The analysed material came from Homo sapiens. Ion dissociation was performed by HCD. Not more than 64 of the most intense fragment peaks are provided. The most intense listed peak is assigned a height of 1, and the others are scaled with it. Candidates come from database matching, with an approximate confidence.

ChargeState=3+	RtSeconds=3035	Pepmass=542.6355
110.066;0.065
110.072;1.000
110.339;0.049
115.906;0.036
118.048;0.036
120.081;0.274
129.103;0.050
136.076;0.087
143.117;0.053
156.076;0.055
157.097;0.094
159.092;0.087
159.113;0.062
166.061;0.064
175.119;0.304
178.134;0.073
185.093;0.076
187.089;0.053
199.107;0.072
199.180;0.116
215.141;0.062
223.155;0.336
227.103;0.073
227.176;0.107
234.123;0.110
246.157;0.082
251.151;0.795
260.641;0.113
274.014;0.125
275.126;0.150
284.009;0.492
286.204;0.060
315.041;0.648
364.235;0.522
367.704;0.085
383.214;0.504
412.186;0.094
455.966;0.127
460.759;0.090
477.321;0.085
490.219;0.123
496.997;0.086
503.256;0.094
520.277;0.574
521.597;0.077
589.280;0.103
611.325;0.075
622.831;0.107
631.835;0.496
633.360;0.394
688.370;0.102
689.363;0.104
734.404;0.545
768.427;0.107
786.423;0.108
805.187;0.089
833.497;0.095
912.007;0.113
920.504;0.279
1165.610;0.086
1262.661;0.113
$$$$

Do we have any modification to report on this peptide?
The answer is no.

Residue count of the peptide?
The peptide has 15 residues.

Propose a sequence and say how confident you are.
1) LHLPSGTSVTLHHAR | confident, 99%

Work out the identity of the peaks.
110.072,H immonium
157.097,internal-PS-CO
175.119,y1
185.093,internal-PS
215.141,internal-TL
223.155,a2
246.157,y2
251.151,b2
260.641,y4^2
275.126,internal-HH
364.235,b3
367.704,y6^2
383.214,y3
460.759,y8^2
520.277,y4
622.831,y12-H2O^2
631.835,y12^2
633.360,y5
688.370,y13^2
734.404,y6
920.504,y8
1165.610,y11
1262.661,y12

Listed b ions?
b2 and b3.

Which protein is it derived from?
Surfactant-associated protein 2 (SFTA2, Q6UW10), residues 55 to 69.

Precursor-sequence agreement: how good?
Error +3.0 ppm vs. calculated m/z 542.6339.

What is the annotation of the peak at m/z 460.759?
The ion observed at m/z 460.759 is y8^2. It represents the last 8 residues (SVTLHHAR), charge 2+.